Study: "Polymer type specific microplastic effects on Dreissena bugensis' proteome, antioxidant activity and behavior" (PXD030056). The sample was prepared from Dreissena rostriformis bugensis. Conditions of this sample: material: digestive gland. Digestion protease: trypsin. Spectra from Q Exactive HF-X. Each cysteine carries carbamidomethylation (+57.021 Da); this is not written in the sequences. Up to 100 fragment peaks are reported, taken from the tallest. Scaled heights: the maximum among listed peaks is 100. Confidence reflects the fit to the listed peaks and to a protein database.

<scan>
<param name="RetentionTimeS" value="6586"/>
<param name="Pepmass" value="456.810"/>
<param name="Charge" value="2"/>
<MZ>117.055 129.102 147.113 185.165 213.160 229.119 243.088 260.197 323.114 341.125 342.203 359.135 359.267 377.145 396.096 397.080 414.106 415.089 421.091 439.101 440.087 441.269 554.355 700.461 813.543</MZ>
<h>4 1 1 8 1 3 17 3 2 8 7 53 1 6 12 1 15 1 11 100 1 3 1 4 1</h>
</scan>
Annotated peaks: 129.102 = y1-H2O+; 147.113 = y1+; 185.165 = a2+; 213.160 = b2+; 260.197 = y2+; 359.267 = y3+; 441.269 = b4+; 554.355 = b5+; 700.461 = y6+; 813.543 = y7+
Interpretation: VIDILVIK, probability 90%
Calculated monoisotopic mass: 911.6056 Da; Intensity explained: 10%; Cleavages seen: 6 of 7; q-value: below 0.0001; Neutral mass: 911.605 Da; Order not shown by the fragments: D3-I4